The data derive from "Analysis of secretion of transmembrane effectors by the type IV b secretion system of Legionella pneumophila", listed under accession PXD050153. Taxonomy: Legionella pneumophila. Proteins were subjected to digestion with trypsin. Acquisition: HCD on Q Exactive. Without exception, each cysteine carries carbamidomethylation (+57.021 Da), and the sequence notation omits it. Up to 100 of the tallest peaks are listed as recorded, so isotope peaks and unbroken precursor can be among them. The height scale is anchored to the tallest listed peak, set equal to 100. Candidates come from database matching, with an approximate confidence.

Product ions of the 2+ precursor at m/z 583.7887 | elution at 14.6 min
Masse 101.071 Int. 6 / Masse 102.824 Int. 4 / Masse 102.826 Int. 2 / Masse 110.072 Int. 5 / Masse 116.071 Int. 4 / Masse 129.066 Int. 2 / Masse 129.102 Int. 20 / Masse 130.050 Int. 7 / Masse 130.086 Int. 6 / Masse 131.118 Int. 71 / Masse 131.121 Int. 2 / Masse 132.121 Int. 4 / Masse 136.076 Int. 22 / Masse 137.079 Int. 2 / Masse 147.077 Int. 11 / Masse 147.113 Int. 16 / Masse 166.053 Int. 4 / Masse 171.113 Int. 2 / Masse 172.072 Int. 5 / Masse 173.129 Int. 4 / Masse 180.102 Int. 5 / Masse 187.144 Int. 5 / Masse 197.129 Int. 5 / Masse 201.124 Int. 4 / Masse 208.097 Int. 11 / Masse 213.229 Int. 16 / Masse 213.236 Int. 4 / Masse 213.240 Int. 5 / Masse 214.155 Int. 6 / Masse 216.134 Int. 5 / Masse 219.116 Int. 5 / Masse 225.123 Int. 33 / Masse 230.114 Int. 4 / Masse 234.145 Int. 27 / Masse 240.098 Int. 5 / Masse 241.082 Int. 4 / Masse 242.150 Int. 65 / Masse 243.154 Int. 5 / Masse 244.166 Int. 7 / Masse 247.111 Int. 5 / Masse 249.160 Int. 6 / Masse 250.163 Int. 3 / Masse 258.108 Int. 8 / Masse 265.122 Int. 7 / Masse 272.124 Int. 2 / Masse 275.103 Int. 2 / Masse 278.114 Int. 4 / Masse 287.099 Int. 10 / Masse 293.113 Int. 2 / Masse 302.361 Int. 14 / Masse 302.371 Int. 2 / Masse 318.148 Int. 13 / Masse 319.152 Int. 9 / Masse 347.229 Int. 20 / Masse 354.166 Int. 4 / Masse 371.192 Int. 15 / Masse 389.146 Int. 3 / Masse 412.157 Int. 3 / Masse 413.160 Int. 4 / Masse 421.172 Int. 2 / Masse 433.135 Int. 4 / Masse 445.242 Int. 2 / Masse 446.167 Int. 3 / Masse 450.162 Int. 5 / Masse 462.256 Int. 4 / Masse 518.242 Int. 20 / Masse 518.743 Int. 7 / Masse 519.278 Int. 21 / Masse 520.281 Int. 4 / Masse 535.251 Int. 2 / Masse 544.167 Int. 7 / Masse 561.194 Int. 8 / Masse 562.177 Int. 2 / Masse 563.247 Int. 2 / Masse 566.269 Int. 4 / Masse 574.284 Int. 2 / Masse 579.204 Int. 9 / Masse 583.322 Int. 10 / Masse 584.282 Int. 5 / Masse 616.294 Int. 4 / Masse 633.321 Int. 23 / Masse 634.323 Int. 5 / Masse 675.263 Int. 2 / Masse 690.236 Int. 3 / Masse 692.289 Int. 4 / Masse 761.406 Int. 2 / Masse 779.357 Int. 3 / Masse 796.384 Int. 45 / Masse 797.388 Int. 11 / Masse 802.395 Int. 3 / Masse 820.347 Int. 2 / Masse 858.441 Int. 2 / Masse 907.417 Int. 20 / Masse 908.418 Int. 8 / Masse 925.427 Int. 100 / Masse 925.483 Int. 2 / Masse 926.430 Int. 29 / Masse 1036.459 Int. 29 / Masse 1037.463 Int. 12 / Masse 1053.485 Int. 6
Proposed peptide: LQEYNGDISK, very strong
Mods: none; Elemental formula: C50H79N13O19; Monoisotopic mass: 1165.5615 Da; Explained intensity: 67%; Bond coverage: 9 of 9; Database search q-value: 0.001; Observed mass: 1165.563 Da
Fragment ions: y1 = 147.113; y2 = 234.145; y3 = 347.229; y4 = 462.256; y5 = 519.278; y6 = 633.321; y7 = 796.384; y8 = 925.427; y9 = 1053.485; b2 = 242.150; b3 = 371.192; b7 = 820.347; y1-H2O = 129.102; y1-NH3 = 130.086; y2-H2O = 216.134; y6-NH3 = 616.294; y7-NH3 = 779.357; y8-H2O = 907.417; y9-NH3 = 1036.459; y9-H2O^2 = 518.242; b2-NH3 = 225.123; b3-NH3 = 354.166; a2 = 214.155; int. NG = 172.072; int. IS-CO = 173.129; int. IS = 201.124; int. QE-CO = 230.114; int. QE-H2O = 240.098; int. QE = 258.108; int. EY-H2O = 275.103; int. YN = 278.114; int. NGD = 287.099; int. EY = 293.113; int. QEY = 421.172; int. YNGD = 450.162; Q immonium = 101.071; Y immonium = 136.076; Y immonium+i = 137.079; b2+i = 243.154; y9-H2O^2+i = 518.743; y5+i = 520.281; y6+i = 634.323; y7+i = 797.388; y8-H2O+i = 908.418; y8+i = 926.430; y9-NH3+i = 1037.463